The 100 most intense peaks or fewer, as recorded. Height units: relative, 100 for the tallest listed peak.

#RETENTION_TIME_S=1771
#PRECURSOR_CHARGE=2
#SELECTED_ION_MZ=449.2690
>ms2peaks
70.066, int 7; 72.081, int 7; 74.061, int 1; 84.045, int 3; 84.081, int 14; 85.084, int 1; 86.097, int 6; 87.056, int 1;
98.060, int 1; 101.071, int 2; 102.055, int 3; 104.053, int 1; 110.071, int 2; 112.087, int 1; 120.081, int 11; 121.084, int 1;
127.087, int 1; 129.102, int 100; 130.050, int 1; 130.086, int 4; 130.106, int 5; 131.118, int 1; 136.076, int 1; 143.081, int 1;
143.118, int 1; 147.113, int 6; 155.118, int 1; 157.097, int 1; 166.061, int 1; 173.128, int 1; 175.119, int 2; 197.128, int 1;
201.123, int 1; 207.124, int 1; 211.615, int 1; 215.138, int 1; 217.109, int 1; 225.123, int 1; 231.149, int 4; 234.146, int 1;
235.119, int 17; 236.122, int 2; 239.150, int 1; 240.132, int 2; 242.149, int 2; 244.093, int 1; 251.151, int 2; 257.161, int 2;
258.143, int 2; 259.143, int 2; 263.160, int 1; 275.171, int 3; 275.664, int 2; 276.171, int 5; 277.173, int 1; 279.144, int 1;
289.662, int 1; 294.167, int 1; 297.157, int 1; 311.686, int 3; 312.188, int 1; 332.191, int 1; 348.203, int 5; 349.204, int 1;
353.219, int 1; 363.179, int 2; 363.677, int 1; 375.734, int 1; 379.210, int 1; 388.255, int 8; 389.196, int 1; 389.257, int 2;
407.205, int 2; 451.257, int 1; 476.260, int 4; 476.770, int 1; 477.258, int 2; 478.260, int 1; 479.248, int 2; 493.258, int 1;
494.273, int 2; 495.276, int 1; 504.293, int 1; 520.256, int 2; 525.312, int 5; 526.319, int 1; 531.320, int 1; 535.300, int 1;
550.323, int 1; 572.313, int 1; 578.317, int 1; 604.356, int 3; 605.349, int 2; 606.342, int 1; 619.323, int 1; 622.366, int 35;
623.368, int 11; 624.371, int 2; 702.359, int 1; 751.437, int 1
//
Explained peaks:
* 70.066 = imm P
* 84.045 = imm Q-NH3
* 84.081 = imm K-NH3
* 85.084 = imm K-NH3 isotope
* 86.097 = imm L/I
* 101.071 = imm Q
* 110.071 = imm H
* 120.081 = imm F
* 121.084 = imm F isotope
* 129.102 = y1-H2O+
* 130.086 = y1-NH3+
* 130.106 = y1-H2O+ isotope
* 147.113 = y1+
* 257.161 = y2-H2O+
* 258.143 = y2-NH3+
* 259.143 = b2-NH3+
* 263.160 = y4++
* 275.171 = y2+
* 276.171 = b2+
* 277.173 = b2+ isotope
* 311.686 = y5++
* 312.188 = y5++ isotope
* 348.203 = int. PHL
* 349.204 = int. PHL isotope
* 375.734 = y6++
* 379.210 = int. HLQ
* 388.255 = y3+
* 389.257 = y3+ isotope
* 476.260 = int. PHLQ
* 493.258 = b4-NH3+
* 525.312 = y4+
* 526.319 = y4+ isotope
* 605.349 = b5-H2O+
* 606.342 = b5-NH3+
* 622.366 = y5+
* 623.368 = y5+ isotope
* 624.371 = y5+ 2nd isotope
Top hit: FKPHLQK (prob. 0.99)
Modifications: none; Calculated monoisotopic mass: 896.5232 Da; Backbone bonds with an ion: 6 of 6; Source protein: Tumor necrosis factor alpha-induced protein 8 (Tnfaip8, Q921Z5); Protein positions: 178-184; Order not fixed by the main ion series: none

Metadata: Biological source: Mus musculus. Sample details: material: whole brain lysate immunoprecipitate; treatment: anti-Gαo IP, GTPγS; dose: 100 µM nucleotide; extract: gel plug in-gel tryptic digest. The digesting enzyme was trypsin. The measurements were made on Q Exactive Plus.